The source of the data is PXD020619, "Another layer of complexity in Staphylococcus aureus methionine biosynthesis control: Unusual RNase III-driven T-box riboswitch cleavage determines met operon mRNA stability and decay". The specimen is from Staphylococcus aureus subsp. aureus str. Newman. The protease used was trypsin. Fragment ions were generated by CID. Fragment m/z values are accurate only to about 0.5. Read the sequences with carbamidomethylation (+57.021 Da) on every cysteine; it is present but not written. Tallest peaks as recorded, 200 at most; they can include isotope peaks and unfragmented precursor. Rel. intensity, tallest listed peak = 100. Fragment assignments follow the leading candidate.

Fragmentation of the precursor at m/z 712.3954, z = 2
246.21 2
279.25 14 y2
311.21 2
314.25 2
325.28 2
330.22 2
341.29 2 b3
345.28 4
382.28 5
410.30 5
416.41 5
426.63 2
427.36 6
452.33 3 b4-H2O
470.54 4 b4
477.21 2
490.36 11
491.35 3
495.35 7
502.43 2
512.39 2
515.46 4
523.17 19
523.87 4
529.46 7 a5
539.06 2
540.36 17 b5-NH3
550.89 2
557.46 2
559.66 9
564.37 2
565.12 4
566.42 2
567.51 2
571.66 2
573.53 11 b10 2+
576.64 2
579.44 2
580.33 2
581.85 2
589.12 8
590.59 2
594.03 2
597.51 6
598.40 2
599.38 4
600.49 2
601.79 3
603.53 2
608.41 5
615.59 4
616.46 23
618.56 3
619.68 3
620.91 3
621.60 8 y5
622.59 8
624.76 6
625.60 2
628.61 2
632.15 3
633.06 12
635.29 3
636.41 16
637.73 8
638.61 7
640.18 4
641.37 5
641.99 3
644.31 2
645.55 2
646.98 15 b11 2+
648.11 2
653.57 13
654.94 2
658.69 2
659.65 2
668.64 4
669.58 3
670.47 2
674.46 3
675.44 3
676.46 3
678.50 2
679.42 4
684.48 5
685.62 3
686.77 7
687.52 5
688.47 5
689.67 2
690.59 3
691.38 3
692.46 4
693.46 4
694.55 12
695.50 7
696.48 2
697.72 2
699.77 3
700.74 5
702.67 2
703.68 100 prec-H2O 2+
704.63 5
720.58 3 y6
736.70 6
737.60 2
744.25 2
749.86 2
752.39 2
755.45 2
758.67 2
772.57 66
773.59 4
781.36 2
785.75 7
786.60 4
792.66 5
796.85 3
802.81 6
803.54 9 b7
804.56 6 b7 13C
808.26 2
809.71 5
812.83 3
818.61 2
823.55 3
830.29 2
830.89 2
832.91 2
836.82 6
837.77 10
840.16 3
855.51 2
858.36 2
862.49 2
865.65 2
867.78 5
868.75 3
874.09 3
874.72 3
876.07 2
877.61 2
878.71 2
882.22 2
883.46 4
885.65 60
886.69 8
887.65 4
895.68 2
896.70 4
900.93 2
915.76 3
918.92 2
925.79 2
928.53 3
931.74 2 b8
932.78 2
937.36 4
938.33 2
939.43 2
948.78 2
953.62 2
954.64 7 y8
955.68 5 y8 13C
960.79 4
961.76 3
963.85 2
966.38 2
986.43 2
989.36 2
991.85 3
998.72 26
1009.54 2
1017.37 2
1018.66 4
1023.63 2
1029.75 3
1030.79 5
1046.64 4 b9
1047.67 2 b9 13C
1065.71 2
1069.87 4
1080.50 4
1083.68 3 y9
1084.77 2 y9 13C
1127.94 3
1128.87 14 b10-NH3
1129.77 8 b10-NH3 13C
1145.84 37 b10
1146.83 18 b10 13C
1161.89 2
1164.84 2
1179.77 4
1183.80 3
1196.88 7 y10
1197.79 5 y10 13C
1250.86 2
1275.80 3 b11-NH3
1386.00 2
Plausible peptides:
1) QVLESFVKDVFL - 99%
PTMs: none | Formula: C68H106N14O19 | Calculated monoisotopic mass: 1422.7759 Da | Matched intensity: 29% | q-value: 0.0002 | From protein: LysR family regulatory protein (NWMN_0035, A0A0H3KD85) | Protein positions: 275-286 | Residues whose order the peaks leave open: Q1-V2, S5-F6